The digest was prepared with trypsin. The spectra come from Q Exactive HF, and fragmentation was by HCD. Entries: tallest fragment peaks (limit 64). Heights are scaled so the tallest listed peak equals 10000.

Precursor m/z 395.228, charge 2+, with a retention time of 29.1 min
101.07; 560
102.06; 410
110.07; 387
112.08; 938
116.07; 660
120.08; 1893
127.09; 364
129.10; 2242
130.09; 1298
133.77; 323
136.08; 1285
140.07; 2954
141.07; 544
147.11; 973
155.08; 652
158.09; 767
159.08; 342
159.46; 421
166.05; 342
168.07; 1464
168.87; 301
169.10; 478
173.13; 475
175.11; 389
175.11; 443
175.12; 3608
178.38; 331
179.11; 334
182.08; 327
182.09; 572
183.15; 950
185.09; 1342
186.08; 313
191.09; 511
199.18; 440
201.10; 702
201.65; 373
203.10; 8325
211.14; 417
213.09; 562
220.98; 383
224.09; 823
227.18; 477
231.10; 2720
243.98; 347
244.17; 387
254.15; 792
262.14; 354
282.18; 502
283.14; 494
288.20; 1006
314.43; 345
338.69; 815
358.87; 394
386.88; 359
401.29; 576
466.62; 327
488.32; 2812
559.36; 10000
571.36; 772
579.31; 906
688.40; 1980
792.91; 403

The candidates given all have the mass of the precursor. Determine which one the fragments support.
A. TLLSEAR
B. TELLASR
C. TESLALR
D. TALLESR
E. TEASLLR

Option E, TEASLLR. b and y ions with a match: 2 for A, 4 for B, 5 for C, 2 for D and 7 for E.

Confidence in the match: firm
Interpreted peaks: y5 at 559.36; a2 at 203.10; y1 at 175.12; y4 at 488.32; b2 at 231.10; y6 at 688.40; y2 at 288.20; y1-NH3 at 158.09; y3 at 401.29; b2-H2O at 213.09; AS-H2O internal at 141.07; LL internal at 227.18; LL-CO internal at 199.18; E immonium at 102.06; AS internal at 159.08